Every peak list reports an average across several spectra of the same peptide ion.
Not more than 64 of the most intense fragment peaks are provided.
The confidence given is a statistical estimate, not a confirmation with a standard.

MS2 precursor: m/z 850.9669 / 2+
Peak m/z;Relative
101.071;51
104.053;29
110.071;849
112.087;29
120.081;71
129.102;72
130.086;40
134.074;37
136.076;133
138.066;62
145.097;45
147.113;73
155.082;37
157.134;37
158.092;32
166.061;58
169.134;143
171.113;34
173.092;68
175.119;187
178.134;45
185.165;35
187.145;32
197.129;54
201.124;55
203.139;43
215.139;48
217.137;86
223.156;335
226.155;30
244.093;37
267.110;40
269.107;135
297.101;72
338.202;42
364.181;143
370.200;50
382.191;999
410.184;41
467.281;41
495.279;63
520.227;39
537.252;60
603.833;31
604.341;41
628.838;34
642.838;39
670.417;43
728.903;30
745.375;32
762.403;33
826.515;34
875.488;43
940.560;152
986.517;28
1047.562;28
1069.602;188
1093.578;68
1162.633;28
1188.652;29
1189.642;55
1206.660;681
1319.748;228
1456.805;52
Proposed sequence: LMHIHENRPGVLTAL (confidence 99%)
Mods: none
Elemental formula: C75H125N23O20S
Bonds covered: 9 of 14
Peaks accounted for: 382.191 = b3, 110.071 = imm H, 1206.660 = y11, 1319.748 = y12, 1069.602 = y10, 940.560 = y9, 364.181 = b3-H2O, 269.107 = internal-MH, 217.137 = a2, 173.092 = internal-TA, 495.279 = b4, 537.252 = internal-HENR, 1189.642 = y11-NH3, 197.129 = internal-LT-H2O, 1456.805 = y13, 215.139 = internal-LT, 145.097 = internal-TA-CO, 670.417 = y7, 203.139 = y2, 467.281 = a4, 604.341 = y11^2 iso1, 267.110 = internal-HE, 642.838 = b11^2, 244.093 = internal-EN, 155.082 = internal-PG, 826.515 = y8, 187.145 = internal-LT-CO, 603.833 = y11^2, 728.903 = y13^2, 112.087 = imm R-NH3, 1188.652 = y11-H2O, 104.053 = imm M

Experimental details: The sample derives from Escherichia coli. Fragmentation used: HCD.